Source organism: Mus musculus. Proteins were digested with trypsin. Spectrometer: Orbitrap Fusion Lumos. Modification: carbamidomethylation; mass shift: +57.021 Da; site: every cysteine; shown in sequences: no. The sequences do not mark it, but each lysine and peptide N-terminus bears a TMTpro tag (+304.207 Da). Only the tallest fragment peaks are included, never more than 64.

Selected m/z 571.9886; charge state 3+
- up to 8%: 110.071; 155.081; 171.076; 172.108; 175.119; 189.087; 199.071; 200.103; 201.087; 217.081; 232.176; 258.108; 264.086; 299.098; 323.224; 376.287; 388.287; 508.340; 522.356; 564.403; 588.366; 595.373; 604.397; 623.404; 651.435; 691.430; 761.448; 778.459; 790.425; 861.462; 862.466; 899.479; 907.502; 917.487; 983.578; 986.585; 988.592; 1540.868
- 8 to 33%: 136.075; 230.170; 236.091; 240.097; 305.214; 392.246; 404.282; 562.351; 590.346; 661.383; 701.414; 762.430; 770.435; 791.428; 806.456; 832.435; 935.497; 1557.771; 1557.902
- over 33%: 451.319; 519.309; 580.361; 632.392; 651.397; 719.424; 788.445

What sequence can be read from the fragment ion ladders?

Since the precursor at m/z 571.9886 has charge 3+, its neutral mass is 1712.944 Da.

Start at 19.018 (water plus a proton) and follow the y series from the C-terminus:
y1 451.319: +432.301 = K(+304.21)
y2 580.361: +129.042 = E
y3 651.397: +71.036 = A
Delta (MH+ - last y): 1062.55 = residues left unassigned

b fragments, read from the N-terminus, starting with one proton (1.007):
b1 404.282: +403.275 = V with the terminal +304.21
b2 519.309: +115.027 = D
b3 632.392: +113.083 = L/I
b4 719.424: +87.032 = S
b5 806.456: +87.032 = S
b6 935.497: +129.041 = E

Given the precursor mass, the b ion at 935.497 and the y ion at 651.397 break bonds that are 128.06 apart: Q

The spectrum is assigned to VDLSSEQAEK, calculated mass 1712.944 Da. The ladders do not distinguish L from I.

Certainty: very high
Peak identities:
- 451.32: y1
- 580.36: y2
- 651.40: y3
- 404.28: b1
- 519.31: b2
- 632.39: b3
- 719.42: b4
- 806.46: b5
- 935.50: b6
- 562.35: y2-H2O
- 761.45: y4-H2O
- 762.43: y4-NH3
- 701.41: b4-H2O
- 788.45: b5-H2O
- 917.49: b6-H2O
- 376.29: a1
- 604.40: a3
- 691.43: a4
- 778.46: a5
- 907.50: a6
- 172.11: QA-CO internal
- 189.09: SE-CO internal
- 199.07: SE-H2O internal
- 200.10: QA internal
- 201.09: AE internal
- 217.08: SE internal
- 240.10: EQ-H2O internal
- 258.11: EQ internal
- 305.21: cleaved tag